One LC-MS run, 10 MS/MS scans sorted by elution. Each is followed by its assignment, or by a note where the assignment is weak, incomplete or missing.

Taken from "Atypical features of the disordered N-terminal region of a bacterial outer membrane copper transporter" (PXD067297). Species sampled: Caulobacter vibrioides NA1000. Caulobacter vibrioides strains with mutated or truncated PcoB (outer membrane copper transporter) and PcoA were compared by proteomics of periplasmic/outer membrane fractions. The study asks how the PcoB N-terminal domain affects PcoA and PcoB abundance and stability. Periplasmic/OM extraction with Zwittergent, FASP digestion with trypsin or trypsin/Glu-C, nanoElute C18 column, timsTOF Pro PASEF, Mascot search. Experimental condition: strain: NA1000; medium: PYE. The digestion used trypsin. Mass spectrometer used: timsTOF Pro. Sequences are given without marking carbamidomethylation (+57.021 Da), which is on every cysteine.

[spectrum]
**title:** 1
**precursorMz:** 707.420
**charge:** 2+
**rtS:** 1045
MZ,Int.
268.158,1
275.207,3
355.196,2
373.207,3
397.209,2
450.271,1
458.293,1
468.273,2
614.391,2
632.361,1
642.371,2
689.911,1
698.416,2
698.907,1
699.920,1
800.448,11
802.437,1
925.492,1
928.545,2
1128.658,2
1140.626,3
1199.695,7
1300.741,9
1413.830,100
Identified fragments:
mz,ion
275.21,y2
632.36,y5
800.45,y7
928.55,y8
1128.66,y10
1199.70,y11
1300.74,y12
373.21,b4
614.39,b6
355.20,b4-H2O
698.42,prec-H2O²⁺
698.91,prec-NH3²⁺
1413.83,prec
397.21,PAEV internal
Call: ITASLKPAEVEKK (prob. 99%)

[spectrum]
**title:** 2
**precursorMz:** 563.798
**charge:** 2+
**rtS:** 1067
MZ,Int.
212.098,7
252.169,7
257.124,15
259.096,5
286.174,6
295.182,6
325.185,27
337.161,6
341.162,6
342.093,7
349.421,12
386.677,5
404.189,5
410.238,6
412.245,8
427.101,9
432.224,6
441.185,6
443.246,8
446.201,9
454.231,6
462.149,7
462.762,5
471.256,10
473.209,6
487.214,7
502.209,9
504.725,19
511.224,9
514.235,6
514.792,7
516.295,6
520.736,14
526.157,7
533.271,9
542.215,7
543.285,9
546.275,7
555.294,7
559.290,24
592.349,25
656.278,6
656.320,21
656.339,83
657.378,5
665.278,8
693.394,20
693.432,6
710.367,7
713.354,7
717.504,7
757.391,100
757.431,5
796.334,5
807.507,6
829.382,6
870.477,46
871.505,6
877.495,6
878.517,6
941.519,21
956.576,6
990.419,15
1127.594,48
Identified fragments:
mz,ion
559.29,y5
656.34,y6
757.39,y7
870.48,y8
941.52,y9
257.12,b3
471.26,b5
592.35,y6-CH4SO
693.39,y7-CH4SO
454.23,b5-NH3
286.17,ALT internal
Call: ANALTPM[Oxidation]PAPK (prob. 99%)

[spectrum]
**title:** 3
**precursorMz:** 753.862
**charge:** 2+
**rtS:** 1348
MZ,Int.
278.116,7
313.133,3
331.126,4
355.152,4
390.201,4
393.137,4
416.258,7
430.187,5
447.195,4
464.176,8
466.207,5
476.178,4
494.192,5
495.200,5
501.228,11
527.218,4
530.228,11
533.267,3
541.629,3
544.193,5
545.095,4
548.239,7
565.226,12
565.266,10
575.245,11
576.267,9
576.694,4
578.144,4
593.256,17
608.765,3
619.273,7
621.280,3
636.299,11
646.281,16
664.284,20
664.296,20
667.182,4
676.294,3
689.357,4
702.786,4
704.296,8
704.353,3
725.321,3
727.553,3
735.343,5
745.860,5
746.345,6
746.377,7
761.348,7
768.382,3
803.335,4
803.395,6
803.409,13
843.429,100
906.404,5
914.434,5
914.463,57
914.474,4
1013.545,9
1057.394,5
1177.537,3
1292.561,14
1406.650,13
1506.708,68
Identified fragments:
mz,ion
416.26,y3
689.36,y6
746.38,y7
843.43,y8
914.47,y9
1013.55,y10
278.12,b3
393.14,b4
494.19,b5
593.26,b6
664.30,b7
761.35,b8
476.18,b5-H2O
575.25,b6-H2O
646.28,b7-H2O
565.27,a6
636.30,a7
331.13,GGDT internal
Call: YGGDTVAPGSADLQR (prob. 99%)

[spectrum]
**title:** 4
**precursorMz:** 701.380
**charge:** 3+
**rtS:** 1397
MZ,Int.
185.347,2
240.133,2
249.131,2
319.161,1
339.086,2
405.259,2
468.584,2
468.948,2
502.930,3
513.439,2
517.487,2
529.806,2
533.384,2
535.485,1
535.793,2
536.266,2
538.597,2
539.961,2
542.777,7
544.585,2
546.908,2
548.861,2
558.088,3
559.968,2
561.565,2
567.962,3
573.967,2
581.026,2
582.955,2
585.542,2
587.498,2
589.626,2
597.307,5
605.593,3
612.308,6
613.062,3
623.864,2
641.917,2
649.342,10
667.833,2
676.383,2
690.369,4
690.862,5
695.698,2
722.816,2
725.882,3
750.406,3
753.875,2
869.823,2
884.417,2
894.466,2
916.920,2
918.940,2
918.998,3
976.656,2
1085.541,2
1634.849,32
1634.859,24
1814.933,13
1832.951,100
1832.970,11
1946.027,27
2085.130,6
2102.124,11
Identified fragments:
mz,ion
319.16,y3
690.37,y14²⁺
725.88,y15²⁺
1634.85,y17
1832.95,y19
1946.03,y20
1814.93,y19-H2O
695.70,prec-NH3³⁺
2102.12,prec
240.13,APA internal
Call: GVIPTPSAPAKPPEAQGGKDGK (prob. 90%)

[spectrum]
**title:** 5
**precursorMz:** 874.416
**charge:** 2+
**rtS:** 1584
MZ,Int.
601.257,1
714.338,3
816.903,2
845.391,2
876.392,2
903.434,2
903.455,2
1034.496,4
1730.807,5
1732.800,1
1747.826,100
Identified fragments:
mz,ion
903.46,y9
1034.50,y10
816.90,y15²⁺
601.26,b5
714.34,b6
845.39,b7
1747.83,prec
Call: DDKNQIMTAEGAVEAR (prob. 90%)

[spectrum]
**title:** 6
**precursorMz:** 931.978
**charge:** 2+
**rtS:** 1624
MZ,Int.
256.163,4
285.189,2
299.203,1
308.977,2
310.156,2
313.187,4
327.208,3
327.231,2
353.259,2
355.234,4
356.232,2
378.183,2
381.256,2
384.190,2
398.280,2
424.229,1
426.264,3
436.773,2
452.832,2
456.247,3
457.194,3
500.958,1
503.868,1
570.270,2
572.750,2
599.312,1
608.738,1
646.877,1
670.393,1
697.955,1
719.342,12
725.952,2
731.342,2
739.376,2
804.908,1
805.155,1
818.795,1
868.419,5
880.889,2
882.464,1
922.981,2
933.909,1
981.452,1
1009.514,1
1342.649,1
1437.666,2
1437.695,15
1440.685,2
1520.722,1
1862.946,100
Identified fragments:
mz,ion
739.38,y6
868.42,y7
1437.70,y12
719.34,y12²⁺
256.16,b3
327.21,b4
426.26,b5
882.46,b9
398.28,a5
922.98,prec-H2O²⁺
1862.95,prec
313.19,AAAV internal
457.19,PETE internal
Call: IAAAVPETEIEGERYSK (prob. 90%)

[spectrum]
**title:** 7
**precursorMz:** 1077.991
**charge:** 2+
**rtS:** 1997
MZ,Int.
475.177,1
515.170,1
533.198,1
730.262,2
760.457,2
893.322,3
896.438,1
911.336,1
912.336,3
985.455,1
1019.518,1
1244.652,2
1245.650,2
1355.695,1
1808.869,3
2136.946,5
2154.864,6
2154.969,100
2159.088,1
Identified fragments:
mz,ion
760.46,y7
1244.65,y13
1808.87,y18
475.18,b3
911.34,b7
515.17,b4-NH3
893.32,b7-H2O
2154.97,prec
1245.65,y13 13C
Call: WCQGYSEPGAGSDLASLQTK (prob. 90%)

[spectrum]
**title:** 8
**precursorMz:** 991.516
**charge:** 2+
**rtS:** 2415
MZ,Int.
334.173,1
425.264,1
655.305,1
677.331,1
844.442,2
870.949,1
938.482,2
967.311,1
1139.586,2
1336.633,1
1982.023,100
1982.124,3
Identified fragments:
mz,ion
844.44,y8
1982.02,prec
Call: LEWVLRPEDPASEAIEK (prob. 60%) or other (prob. 40%)

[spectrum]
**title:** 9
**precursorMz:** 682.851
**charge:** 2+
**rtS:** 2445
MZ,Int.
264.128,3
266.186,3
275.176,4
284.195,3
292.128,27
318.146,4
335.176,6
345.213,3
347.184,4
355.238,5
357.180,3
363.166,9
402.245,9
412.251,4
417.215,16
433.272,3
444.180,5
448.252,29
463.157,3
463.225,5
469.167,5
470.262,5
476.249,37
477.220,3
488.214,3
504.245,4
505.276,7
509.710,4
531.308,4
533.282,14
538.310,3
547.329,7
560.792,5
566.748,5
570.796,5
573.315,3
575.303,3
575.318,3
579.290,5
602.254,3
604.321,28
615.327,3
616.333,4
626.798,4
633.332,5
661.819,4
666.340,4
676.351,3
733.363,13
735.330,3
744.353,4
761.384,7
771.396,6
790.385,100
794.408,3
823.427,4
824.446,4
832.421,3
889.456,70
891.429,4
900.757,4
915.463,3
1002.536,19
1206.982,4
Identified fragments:
mz,ion
402.25,y4
533.28,y5
604.32,y6
733.36,y7
790.39,y8
889.46,y9
1002.54,y10
292.13,b3
363.17,b4
476.25,b5
575.32,b6
761.38,b8
832.42,b9
448.25,a5
284.20,ALV internal
Call: AGYALVGEAMGGLR (prob. 99%)

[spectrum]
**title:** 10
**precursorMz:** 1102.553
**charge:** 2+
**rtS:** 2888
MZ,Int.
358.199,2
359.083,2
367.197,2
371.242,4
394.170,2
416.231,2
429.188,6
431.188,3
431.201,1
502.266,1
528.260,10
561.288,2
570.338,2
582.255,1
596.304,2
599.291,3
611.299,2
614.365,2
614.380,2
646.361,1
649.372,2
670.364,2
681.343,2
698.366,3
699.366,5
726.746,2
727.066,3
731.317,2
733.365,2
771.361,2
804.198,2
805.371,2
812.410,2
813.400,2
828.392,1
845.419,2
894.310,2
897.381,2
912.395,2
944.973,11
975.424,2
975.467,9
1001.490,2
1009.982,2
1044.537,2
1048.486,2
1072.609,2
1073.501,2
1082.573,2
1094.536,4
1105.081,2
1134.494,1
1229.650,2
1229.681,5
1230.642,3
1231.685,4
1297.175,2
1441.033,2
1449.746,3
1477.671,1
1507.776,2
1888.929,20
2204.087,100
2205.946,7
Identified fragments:
mz,ion
614.37,y6
1229.65,y12
1449.75,y14
429.19,b3
528.26,b4
599.29,b5
698.37,b6
812.41,b8
975.47,b9
1477.67,b14
681.34,b6-NH3
670.36,a6
Call: NQWVAVGGYPGANYLTLGAPR (prob. 90%)
Looks chimeric with: SVEPPNFGSMSPTNIGFAPVR [z=2] - y3 371.24, b7 771.36, b8 828.39, y18 1888.93